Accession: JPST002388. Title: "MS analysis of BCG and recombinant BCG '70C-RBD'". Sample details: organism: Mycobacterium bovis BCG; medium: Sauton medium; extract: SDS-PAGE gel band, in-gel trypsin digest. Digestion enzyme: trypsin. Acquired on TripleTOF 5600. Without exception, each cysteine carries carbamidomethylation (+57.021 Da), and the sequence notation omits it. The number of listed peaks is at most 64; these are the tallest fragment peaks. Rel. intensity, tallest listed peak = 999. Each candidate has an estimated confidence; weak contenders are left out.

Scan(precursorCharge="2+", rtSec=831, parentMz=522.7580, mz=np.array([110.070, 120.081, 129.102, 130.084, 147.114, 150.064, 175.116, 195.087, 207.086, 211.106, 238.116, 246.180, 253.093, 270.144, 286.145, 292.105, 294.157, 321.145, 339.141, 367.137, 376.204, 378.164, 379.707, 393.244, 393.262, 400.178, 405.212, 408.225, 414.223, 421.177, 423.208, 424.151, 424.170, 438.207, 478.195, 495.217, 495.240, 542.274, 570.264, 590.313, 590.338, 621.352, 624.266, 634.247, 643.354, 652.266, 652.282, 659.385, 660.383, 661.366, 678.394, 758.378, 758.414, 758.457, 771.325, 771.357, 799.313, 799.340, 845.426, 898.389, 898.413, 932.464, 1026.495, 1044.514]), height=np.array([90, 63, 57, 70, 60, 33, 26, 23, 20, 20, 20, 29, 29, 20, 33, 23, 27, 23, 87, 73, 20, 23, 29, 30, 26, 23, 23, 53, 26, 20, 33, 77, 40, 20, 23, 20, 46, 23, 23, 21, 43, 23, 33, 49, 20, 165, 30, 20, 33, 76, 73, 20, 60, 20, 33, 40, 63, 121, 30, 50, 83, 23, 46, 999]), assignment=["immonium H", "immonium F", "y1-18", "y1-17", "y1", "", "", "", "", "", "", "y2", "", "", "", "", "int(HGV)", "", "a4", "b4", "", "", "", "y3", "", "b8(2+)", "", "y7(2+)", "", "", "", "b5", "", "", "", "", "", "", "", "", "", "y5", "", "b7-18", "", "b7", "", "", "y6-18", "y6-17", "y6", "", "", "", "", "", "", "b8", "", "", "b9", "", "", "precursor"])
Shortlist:
- GGDHGVEFVK, 99%
Modifications: none; Chemical formula: C46H69N13O15; Mass error: -2.1 ppm; Bonds covered: 6 of 9; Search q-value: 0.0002; Measured neutral mass: 1043.501 Da; Order not fixed by the main ion series: G1-D3, V6-E7